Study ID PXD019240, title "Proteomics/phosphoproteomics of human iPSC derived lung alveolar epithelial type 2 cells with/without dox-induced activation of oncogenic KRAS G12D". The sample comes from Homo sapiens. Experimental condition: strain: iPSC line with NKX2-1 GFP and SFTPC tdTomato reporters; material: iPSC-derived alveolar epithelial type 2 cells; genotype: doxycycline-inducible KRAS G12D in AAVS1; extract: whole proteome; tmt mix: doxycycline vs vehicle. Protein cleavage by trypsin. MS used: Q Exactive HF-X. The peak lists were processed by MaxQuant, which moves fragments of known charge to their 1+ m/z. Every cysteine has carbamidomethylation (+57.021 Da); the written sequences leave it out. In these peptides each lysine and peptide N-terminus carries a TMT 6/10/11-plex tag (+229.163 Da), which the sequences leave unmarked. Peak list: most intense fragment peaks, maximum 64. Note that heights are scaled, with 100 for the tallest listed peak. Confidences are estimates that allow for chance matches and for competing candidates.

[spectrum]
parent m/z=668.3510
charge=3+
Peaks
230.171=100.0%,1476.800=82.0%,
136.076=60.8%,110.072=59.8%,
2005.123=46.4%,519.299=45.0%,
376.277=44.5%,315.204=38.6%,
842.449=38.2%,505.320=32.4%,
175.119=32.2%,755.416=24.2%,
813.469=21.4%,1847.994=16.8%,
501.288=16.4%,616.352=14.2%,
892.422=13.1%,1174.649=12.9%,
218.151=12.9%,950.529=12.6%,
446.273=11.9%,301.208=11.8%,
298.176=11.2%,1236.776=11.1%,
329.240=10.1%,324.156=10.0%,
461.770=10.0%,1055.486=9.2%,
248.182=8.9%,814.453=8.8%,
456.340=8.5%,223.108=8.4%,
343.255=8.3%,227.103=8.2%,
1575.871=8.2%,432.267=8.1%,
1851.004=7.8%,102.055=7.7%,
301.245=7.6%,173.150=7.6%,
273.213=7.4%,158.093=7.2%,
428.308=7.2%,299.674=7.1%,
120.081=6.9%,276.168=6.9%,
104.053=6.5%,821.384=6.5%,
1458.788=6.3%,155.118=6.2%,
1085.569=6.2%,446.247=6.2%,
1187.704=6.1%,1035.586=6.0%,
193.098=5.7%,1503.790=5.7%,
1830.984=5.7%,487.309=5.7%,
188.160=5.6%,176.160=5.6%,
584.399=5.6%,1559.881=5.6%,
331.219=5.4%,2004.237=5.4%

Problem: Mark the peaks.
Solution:
376.277  y1 +K
505.320  y2 +E
755.416  y4 +SY
331.219  b1 +T
432.267  b2 +T
519.299  b3 +S
616.352  b4 +P
842.449  b6 +PE
1085.569  b9 +VSG
487.309  y2-18
501.288  b3-18
814.453  a6
324.156  PPE internal
102.055  immonium E
136.076  immonium Y
230.171  intact tag

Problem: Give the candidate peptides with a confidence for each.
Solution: TTSPPEVSGYSYEK (confidence 0.99)